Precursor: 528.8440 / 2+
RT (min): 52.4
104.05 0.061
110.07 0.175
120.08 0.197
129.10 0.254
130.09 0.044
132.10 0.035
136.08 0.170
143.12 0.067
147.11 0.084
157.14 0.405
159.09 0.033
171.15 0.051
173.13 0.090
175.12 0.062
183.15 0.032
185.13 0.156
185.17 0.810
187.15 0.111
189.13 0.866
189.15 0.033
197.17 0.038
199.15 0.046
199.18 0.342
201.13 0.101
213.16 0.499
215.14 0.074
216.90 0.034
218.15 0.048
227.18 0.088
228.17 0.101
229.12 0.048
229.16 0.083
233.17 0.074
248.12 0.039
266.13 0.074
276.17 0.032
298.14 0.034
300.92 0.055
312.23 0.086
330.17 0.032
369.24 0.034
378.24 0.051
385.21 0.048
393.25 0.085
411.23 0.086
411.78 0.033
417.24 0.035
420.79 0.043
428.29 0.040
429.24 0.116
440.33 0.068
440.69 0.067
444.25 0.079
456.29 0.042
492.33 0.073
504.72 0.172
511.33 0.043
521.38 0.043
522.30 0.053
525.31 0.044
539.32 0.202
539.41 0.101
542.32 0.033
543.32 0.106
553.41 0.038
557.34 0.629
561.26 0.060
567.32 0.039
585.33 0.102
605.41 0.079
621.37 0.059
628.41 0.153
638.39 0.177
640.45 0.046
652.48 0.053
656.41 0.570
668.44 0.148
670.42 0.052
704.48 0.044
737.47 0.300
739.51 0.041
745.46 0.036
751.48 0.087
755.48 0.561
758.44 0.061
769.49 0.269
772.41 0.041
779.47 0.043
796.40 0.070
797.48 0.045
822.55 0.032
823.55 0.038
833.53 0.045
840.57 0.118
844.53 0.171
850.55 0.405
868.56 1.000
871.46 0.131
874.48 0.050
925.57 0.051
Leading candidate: VIVKVESLIG
Reliability: almost certain
Modified residues: none; Theoretical neutral mass: 1055.6590 Da; Precursor error: +13.6 ppm; Bond coverage: 6 of 9; Protein's organism: Leuconostoc gasicomitatum; Stretches of unproven order: V1-I2, V5-E6, I9-G10
Assignments:
189.13  y2+
745.46  y7+
844.53  y8+
213.16  b2+
312.23  b3+
440.33  b4+
668.44  b6+
755.48  b7+
378.24  b7++
868.56  b8+
521.38  b5-H2O+
737.47  b7-H2O+
369.24  b7-H2O++
850.55  b8-H2O+
185.17  a2+
640.45  a6+
840.57  a8+
330.17  internal-ESL
429.24  internal-VESL
444.25  internal-KVES
456.29  internal-VKVE

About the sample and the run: The sample: material: bacterial cells; medium: meat simulation medium; time: exponential growth phase. Enzymatic digestion was performed using trypsin. Instrument: Q Exactive HF-X; fragmentation: HCD.